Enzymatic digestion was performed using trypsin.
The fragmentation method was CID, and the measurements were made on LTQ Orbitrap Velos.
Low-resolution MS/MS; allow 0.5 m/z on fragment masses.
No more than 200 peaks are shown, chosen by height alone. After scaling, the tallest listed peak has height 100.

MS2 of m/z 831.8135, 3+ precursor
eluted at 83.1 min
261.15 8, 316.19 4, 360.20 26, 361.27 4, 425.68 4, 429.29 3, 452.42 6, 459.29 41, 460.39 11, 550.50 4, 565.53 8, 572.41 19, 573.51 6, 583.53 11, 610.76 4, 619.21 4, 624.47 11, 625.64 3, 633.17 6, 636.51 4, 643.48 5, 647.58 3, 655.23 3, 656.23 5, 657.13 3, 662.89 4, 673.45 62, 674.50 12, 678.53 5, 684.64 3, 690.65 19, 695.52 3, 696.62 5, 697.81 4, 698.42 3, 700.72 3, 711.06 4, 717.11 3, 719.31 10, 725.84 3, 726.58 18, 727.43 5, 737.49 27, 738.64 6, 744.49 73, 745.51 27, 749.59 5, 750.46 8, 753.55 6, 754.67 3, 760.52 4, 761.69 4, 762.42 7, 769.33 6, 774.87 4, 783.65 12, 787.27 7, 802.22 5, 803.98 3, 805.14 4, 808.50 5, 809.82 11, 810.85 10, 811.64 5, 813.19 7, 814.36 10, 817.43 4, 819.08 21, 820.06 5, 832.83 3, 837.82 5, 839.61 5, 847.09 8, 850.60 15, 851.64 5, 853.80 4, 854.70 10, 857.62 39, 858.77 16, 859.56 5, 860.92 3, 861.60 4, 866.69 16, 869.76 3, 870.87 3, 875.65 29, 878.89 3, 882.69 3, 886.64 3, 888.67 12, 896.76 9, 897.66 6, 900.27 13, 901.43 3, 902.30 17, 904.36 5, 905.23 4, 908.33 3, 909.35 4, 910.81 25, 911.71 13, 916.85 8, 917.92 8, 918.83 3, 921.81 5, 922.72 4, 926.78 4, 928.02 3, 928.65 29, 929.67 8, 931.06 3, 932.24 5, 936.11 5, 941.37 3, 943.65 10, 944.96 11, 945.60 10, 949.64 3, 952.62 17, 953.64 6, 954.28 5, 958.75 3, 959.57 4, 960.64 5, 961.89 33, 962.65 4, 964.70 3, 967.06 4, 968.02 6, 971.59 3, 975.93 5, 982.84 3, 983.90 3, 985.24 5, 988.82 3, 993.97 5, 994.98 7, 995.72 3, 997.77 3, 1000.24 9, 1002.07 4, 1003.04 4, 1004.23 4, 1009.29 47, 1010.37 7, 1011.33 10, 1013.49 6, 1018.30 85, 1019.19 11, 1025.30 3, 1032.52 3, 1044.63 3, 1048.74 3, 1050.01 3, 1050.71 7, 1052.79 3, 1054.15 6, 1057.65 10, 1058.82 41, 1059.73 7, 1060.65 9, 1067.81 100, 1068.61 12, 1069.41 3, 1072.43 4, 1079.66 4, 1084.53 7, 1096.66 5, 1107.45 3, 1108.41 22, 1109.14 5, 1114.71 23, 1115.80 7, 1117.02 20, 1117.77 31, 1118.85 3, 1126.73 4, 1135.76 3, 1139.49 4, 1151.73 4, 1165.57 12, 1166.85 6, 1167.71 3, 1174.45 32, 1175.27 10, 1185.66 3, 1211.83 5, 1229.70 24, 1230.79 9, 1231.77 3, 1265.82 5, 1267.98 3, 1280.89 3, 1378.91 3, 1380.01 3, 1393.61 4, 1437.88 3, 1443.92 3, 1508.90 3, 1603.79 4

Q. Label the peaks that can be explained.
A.
m/z 261.15: y2
m/z 360.20: y3
m/z 459.29: y4
m/z 572.41: y5
m/z 673.45: y6
m/z 744.49: y7
m/z 857.62: y8
m/z 928.65: y9
m/z 1057.65: y10
m/z 1114.71: y11
m/z 1229.70: y12
m/z 624.47: b6
m/z 737.49: b7
m/z 850.60: b8
m/z 1050.71: b10
m/z 583.53: b11^2
m/z 690.65: b13^2
m/z 719.31: b14^2
m/z 783.65: b15^2
m/z 819.08: b16^2
m/z 875.65: b17^2
m/z 961.89: b19^2
m/z 1018.30: b20^2
m/z 1067.81: b21^2
m/z 1117.02: b22^2
m/z 1174.45: b23^2
m/z 866.69: b17-18^2
m/z 952.62: b19-18^2
m/z 1009.29: b20-18^2
m/z 1058.82: b21-18^2
m/z 361.27: y3+i
m/z 460.39: y4+i
m/z 573.51: y5+i
m/z 625.64: b6+i
m/z 674.50: y6+i
m/z 738.64: b7+i
m/z 745.51: y7+i
m/z 851.64: b8+i
m/z 858.77: y8+i
m/z 929.67: y9+i
m/z 1115.80: y11+i
m/z 1230.79: y12+i

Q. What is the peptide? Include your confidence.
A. TAKPLIIIAEDVDGEALATLVVNK
Probability correct: 0.99

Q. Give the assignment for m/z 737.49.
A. It is b7 at m/z 737.49: the first 7 residues (TAKPLII), charge 1+.